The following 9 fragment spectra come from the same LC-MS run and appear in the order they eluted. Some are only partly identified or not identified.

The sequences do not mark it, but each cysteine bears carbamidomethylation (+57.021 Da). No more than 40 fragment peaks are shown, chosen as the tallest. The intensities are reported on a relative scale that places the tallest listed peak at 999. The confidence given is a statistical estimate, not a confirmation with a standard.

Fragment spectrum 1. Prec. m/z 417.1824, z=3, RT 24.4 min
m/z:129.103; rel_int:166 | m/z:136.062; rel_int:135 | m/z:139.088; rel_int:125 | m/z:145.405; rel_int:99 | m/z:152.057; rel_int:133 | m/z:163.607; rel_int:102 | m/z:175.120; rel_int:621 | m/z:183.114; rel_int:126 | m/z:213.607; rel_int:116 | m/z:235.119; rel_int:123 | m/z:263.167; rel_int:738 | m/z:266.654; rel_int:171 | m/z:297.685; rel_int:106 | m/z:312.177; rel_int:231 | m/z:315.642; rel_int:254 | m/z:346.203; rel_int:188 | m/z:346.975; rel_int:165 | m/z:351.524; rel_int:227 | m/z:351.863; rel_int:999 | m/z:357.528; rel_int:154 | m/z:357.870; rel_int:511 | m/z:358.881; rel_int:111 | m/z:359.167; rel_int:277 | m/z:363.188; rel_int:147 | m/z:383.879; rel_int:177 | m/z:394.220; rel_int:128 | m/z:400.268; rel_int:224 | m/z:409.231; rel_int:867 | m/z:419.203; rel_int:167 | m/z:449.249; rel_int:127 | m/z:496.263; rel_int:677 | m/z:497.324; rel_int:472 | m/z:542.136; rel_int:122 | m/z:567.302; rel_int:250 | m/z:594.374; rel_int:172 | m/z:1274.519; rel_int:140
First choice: LNSS[+79.9663]NSASPHR 50%; else LNSSNS[+79.9663]ASPHR 45%; else LNS[+79.9663]SNSASPHR 5%
Interpreted peaks (top candidate):
y1	175.120
y2	312.177
y3	409.231
y8-H3PO4++	419.203
y4	496.263
y5	567.302

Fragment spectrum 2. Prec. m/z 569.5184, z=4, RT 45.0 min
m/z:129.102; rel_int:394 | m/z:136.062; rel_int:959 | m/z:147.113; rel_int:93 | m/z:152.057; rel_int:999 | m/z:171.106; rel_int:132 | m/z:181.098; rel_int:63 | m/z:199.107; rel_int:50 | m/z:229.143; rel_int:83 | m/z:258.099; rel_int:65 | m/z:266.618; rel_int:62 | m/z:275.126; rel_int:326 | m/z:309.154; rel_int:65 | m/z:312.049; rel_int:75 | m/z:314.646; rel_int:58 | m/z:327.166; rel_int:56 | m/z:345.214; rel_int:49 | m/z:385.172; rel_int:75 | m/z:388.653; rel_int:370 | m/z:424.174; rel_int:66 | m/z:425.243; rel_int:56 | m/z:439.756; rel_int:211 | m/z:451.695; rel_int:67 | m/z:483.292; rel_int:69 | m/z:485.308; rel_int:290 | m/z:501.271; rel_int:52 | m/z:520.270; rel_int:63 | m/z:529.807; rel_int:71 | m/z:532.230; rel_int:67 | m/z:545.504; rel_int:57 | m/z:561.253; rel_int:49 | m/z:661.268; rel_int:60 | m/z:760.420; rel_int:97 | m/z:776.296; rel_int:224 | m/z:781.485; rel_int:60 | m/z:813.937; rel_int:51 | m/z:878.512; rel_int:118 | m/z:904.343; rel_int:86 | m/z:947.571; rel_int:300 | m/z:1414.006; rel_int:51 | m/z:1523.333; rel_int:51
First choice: HHQEEDAGPTQPS[+79.9663]PAKPQLK 65%; else HHQEEDAGPT[+79.9663]QPSPAKPQLK 30%
Interpreted peaks (top candidate):
y1-H2O	129.102
y1	147.113
b4-NH3++	258.099
b4++	266.618
b2	275.126
PTQ-H2O internal	309.154
PTQ internal	327.166
b3-H2O	385.172
b6++	388.653
b7++	424.174
y4	485.308
b4	532.230
b5	661.268
b6	776.296
y7	781.485
b8	904.343
y9-H3PO4	947.571

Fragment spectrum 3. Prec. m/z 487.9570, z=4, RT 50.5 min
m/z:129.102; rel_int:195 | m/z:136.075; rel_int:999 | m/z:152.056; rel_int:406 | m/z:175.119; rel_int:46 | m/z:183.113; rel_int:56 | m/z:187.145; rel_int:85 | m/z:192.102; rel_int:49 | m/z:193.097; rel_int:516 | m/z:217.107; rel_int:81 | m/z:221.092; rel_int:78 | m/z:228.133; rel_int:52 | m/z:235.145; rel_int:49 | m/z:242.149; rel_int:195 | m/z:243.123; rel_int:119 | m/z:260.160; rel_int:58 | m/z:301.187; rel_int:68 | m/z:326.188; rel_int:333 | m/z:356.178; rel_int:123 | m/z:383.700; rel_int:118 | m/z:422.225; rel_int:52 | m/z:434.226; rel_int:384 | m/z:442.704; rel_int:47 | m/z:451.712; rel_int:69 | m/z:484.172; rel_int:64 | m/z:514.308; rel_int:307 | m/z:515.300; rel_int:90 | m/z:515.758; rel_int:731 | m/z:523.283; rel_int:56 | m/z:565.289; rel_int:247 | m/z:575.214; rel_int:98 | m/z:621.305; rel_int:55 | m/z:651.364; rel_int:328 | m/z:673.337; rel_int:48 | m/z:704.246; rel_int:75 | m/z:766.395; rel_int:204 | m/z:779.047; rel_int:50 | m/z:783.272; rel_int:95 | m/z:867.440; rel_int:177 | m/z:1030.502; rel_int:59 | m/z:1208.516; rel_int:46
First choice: GYTS[+79.9663]DSEVYTDHGRPGK 50%; else GYT[+79.9663]SDSEVYTDHGRPGK 35%; else GYTSDS[+79.9663]EVYTDHGRPGK 10%
Interpreted peaks (top candidate):
y1-H2O	129.102
immonium Y	136.075
a2	193.097
b2	221.092
y3	301.187
y6++	326.188
y7++	383.700
y8++	434.226
y5	514.308
y9++	515.758
y10++	565.289
y11-NH3++	621.305
y6	651.364
y12++	673.337
y7	766.395
y8	867.440
y9	1030.502

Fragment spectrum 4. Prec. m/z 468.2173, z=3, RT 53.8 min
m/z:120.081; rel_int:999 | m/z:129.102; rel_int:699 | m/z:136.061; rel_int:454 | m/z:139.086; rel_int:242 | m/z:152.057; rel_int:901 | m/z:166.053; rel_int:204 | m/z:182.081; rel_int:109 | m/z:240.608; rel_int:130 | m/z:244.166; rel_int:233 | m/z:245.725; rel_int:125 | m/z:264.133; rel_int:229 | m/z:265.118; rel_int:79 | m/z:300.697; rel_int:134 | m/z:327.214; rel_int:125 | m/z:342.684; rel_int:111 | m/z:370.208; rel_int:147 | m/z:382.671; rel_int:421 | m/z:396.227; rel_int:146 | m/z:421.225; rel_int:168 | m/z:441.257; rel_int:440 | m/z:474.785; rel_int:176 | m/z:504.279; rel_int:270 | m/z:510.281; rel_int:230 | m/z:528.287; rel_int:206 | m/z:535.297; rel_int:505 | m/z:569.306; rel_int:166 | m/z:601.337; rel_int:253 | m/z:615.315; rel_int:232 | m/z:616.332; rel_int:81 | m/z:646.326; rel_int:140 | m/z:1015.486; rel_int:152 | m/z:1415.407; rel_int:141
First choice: RGLNSSFETS[+79.9663]PK 75%; else RGLNSSFET[+79.9663]SPK 15%
Interpreted peaks (top candidate):
immonium F	120.081
y1-H2O	129.102
y2	244.166
b3	327.214
b4	441.257
b5-H2O	510.281
b5	528.287
b6	615.315

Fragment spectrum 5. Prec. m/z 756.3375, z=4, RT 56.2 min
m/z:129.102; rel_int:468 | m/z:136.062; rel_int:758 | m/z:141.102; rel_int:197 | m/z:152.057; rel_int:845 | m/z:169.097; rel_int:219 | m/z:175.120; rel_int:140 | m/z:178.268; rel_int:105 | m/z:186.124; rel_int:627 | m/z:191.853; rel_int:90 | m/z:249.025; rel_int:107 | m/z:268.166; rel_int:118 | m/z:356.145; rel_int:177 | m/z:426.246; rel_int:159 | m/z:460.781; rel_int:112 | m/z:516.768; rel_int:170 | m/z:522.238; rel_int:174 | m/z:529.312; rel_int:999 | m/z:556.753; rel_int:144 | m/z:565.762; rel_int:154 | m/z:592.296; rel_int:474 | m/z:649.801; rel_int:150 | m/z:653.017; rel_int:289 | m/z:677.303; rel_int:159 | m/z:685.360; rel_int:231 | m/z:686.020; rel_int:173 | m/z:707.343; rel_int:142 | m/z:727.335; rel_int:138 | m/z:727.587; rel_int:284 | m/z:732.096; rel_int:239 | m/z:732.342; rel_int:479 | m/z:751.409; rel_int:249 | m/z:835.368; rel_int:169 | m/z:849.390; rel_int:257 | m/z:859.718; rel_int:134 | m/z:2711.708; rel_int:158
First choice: RSS[+79.9663]LPLDHGSPAQENPESEKSS[+79.9663]PAVSR 40%; else RS[+79.9663]SLPLDHGSPAQENPESEKSS[+79.9663]PAVSR 30%; else RSS[+79.9663]LPLDHGSPAQENPESEKS[+79.9663]SPAVSR 10%; else RS[+79.9663]SLPLDHGSPAQENPESEKS[+79.9663]SPAVSR 5%
Interpreted peaks (top candidate):
y1	175.120
PAV internal	268.166
b4-H3PO4	426.246
b10-H3PO4++	516.768
b9++	522.238
y5	529.312
b10-H2O++	556.753
b12++	649.801
y12++	677.303
y7-H3PO4	685.360
b7-H3PO4	751.409
b15++	835.368
b7	849.390

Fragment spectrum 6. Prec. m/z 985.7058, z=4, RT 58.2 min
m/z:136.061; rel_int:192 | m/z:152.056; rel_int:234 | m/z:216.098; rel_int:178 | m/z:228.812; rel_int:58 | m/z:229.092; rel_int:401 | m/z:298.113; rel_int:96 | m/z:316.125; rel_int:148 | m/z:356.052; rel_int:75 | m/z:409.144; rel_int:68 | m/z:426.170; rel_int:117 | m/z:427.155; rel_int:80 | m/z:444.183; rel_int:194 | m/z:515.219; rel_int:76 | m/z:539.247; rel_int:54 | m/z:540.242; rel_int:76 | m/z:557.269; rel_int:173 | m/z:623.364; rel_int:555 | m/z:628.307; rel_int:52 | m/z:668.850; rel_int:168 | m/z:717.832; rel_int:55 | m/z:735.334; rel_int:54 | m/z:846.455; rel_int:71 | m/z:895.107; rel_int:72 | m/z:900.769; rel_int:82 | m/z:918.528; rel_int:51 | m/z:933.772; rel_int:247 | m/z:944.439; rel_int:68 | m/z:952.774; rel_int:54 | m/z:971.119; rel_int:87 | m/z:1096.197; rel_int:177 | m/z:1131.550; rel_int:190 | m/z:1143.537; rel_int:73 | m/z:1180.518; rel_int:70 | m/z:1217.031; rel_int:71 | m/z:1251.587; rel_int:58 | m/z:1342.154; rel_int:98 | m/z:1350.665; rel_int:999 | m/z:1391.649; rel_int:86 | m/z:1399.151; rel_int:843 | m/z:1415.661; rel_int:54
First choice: NNSQIASGQNQPQAAAGSHQLSMGQPHNAAGPS[+79.9663]PHTLR 90%
Molecular formula: C158H252N57O58PS | Residues the ladder does not order: S7-A14, G17-Q25, P26-A30, G31-S33, P34-R38
Interpreted peaks:
SQ internal	216.098
b2	229.092
b3-H2O	298.113
b3	316.125
b4-H2O	426.170
b4-NH3	427.155
b4	444.183
b5-H2O	539.247
b5-NH3	540.242
b5	557.269
y5	623.364
b6	628.307
y13-H3PO4++	668.850
y13++	717.832
y8-H3PO4	846.455
y8	944.439
y22-H3PO4++	1131.550
y21-NH3++	1143.537
y22++	1180.518
y24++	1251.587
y27-H3PO4++	1350.665

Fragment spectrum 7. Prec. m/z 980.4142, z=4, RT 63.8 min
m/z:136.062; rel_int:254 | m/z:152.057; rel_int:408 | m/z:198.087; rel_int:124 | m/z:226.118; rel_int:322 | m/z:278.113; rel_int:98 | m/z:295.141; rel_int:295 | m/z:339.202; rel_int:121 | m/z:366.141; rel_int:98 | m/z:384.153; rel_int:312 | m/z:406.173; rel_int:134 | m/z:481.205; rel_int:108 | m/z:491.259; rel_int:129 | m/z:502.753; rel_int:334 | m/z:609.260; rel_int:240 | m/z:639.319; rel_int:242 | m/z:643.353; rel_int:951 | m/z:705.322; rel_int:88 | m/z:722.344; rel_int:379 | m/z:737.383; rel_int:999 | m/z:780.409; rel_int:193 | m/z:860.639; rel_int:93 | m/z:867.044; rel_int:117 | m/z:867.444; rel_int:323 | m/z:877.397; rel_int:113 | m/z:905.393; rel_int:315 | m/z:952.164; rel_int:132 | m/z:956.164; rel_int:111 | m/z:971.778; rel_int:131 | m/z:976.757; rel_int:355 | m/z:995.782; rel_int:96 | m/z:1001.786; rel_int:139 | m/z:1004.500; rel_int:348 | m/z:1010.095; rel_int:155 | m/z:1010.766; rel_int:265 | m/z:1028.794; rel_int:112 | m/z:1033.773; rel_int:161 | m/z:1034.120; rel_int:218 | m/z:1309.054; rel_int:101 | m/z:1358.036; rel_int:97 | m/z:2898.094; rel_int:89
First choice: ADQS[+79.9663]PQIATTLDDCQQSDHSS[+79.9663]PVSSVHSHPGQSVR 50%; else ADQS[+79.9663]PQIATTLDDCQQS[+79.9663]DHSSPVSSVHSHPGQSVR 15%; else ADQS[+79.9663]PQIATTLDDCQQSDHS[+79.9663]SPVSSVHSHPGQSVR 10%; else ADQS[+79.9663]PQIATT[+79.9663]LDDCQQSDHSSPVSSVHSHPGQSVR 5%
Interpreted peaks (top candidate):
PQ internal	226.118
PQI internal	339.202
b4-H3PO4	384.153
b5-H3PO4	481.205
y9++	502.753
b6-H3PO4	609.260
y12++	639.319
y6	643.353
b7-H3PO4	722.344
y14++	737.383
y7	780.409
y8	867.444
y9	1004.500
y27+++	1010.095
y28+++	1033.773
b26-NH3	2898.094

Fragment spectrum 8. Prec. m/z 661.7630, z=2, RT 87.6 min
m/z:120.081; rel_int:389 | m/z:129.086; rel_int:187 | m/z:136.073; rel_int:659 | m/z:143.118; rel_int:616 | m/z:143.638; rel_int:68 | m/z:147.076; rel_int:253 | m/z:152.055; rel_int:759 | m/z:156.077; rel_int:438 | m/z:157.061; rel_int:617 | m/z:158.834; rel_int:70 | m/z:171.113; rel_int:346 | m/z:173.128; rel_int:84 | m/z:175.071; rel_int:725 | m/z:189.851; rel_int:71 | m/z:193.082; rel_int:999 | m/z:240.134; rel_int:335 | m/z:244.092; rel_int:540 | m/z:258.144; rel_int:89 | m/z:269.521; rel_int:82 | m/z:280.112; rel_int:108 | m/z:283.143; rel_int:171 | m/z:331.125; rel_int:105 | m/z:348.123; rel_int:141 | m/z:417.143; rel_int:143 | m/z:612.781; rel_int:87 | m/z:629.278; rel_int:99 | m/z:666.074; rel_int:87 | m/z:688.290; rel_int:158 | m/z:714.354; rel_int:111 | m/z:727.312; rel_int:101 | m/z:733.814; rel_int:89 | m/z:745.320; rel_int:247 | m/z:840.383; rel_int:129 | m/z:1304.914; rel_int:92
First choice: GLSAST[+79.9663]MDLSSSS 40%; else GLSAS[+79.9663]TMDLSSSS 35%; else GLS[+79.9663]ASTMDLSSSS 10%
Interpreted peaks (top candidate):
a2	143.118
b2	171.113
y2-H2O	175.071
y2	193.082
b3-H2O	240.134
b3	258.144
y3	280.112
parent-H3PO4++	612.781
b8-H3PO4	745.320

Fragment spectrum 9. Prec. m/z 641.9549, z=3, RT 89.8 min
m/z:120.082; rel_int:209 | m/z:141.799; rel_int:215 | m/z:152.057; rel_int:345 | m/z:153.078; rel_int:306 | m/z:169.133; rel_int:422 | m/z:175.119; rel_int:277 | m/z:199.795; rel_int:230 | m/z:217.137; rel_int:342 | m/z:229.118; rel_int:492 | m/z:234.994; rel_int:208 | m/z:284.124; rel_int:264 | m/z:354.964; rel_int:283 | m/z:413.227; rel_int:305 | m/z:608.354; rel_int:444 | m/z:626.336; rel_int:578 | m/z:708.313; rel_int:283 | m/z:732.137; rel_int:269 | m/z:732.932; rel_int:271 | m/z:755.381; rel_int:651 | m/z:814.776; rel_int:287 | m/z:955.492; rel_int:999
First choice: LMS[+79.9663]DVEDVSLENVHTR 90%
Molecular formula: C76H127N22O32PS | Residues the ladder does not order: L1-V8, S9-L10, N12-V13, H14-T15
Interpreted peaks:
y1	175.119
a2	217.137
VE internal	229.118
y3	413.227
y5	626.336
y6	755.381
y8	955.492

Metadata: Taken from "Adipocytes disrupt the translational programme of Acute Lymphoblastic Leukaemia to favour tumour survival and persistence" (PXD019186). Sample origin: Homo sapiens. Sample conditions: strain: Nalm-6; material: leukaemia cells isolated from co-culture; health: acute lymphoblastic leukaemia; medium: RPMI 1640 with 10% FBS; extract: phosphopeptides (TiO2 enrichment). The enzyme used for digestion was trypsin. Instrument for these spectra: Q Exactive.